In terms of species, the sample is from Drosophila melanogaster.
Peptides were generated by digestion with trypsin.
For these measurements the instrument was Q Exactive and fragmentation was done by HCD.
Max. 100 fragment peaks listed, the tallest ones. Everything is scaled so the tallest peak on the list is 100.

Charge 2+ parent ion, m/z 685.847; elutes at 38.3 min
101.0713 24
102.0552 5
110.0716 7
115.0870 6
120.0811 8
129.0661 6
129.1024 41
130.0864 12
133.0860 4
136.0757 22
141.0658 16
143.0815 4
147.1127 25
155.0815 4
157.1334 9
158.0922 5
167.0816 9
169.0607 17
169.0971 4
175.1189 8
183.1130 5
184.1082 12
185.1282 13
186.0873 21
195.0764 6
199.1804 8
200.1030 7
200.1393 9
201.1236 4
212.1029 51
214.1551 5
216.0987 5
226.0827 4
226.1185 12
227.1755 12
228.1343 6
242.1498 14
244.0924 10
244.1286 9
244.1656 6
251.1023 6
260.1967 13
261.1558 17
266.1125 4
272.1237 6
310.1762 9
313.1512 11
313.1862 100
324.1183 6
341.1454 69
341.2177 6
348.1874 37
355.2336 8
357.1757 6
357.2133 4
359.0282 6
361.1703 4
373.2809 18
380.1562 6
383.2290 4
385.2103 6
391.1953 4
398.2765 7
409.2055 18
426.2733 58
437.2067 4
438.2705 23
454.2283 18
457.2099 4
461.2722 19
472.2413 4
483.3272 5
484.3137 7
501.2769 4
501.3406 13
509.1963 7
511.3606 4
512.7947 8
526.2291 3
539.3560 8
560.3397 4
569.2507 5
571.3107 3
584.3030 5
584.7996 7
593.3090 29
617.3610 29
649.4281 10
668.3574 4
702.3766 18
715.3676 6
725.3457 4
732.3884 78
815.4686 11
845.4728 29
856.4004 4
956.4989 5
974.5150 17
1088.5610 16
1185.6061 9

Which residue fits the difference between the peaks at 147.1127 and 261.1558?
It works out to 114.0431, which fits asparagine (N) (residue mass 114.0429).

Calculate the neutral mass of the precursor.
1369.679 Da, i.e. (m/z − 1.00728) × 2.

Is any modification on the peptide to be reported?
Yes. Modification entry: deamidation on N7.

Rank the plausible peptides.
ANPNEIN(+0.98)GVLSNK (confidence 99%)

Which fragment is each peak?
102.06 E immonium, 129.10 y1-18, 130.09 y1-17, 147.11 y1, 158.09 a2, 169.06 b2-17, 186.09 b2, 244.13 y2-17, 261.16 y2, 266.11 b3-17, 272.12 internal N(+0.98)GV, 341.15 internal PNE, 348.19 y3, 357.18 internal NEI, 357.21 internal GVLS, 380.16 b4-17, 385.21 internal IN(+0.98)GV, 454.23 internal PNEI, 461.27 y4, 509.20 b5-17, 526.23 b5, 560.34 y5, 584.30 y11-18^2+, 584.80 y11-17^2+, 593.31 y11^2+, 617.36 y6, 715.37 y7-17, 732.39 y7, 845.47 y8, 956.50 y9-18, 974.52 y9, 1088.56 y10, 1185.61 y11